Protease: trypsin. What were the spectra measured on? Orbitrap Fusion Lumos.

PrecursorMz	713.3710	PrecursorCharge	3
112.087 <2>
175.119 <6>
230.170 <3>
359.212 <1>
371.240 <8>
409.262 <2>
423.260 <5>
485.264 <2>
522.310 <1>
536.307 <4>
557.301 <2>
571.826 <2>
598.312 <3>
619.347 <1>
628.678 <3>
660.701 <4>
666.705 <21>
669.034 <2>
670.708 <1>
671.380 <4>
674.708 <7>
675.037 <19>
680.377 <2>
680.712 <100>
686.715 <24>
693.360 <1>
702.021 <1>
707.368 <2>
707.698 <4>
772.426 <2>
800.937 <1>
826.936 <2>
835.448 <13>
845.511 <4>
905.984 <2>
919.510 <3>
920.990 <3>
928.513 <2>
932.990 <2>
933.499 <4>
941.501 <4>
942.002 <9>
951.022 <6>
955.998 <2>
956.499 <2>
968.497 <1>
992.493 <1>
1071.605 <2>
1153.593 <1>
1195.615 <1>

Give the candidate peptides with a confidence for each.
(+229.16)-EK(+229.16)EPEAASSRGS(+79.97)PVR - 98%

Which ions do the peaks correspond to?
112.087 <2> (immonium R-17)
175.119 <6> (y1)
230.170 <3> (whole tag)
359.212 <1> (b1)
371.240 <8> (y3)
409.262 <2> (?)
423.260 <5> (b3^2)
485.264 <2> (y10-98^2)
522.310 <1> (?)
536.307 <4> (b5^2)
557.301 <2> (?)
571.826 <2> (b6^2)
598.312 <3> (y12-98^2)
619.347 <1> (?)
628.678 <3> (?)
660.701 <4> (?)
666.705 <21> (?)
669.034 <2> (?)
670.708 <1> (?)
671.380 <4> (?)
674.708 <7> (?)
675.037 <19> (?)
680.377 <2> (?)
680.712 <100> (precursor-98^3)
686.715 <24> (?)
693.360 <1> (?)
702.021 <1> (?)
707.368 <2> (precursor-18^3)
707.698 <4> (precursor-17^3)
772.426 <2> (b10^2)
800.937 <1> (b11^2)
826.936 <2> (?)
835.448 <13> (b12-98^2)
845.511 <4> (b3)
905.984 <2> (?)
919.510 <3> (?)
920.990 <3> (?)
928.513 <2> (?)
932.990 <2> (?)
933.499 <4> (?)
941.501 <4> (?)
942.002 <9> (?)
951.022 <6> (?)
955.998 <2> (?)
956.499 <2> (?)
968.497 <1> (?)
992.493 <1> (?)
1071.605 <2> (b5)
1153.593 <1> (?)
1195.615 <1> (y12-98)